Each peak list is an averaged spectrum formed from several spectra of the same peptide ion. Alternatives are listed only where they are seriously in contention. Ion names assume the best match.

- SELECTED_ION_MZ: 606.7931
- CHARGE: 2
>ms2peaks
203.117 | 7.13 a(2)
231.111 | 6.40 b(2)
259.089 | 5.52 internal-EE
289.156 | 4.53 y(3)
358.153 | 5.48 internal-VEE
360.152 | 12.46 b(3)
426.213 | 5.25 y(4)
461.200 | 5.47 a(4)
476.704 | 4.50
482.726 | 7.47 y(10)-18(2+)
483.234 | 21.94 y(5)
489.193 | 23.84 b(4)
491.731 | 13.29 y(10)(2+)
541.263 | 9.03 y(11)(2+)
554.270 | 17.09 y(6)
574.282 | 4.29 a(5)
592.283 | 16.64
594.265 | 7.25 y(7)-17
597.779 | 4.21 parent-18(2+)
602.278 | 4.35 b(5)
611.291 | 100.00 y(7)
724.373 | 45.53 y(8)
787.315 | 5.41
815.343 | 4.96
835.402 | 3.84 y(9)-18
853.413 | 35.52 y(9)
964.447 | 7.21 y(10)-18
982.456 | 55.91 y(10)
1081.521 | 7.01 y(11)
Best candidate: MVEEIGAGHGGR [99%]
Modifications: none | Calculated monoisotopic mass: 1211.5717 Da | Bonds covered: 9 of 11 | Order not fixed by the main ion series: G10-R12

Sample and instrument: Origin (species): Zea mays. Which fragmentation method? CID.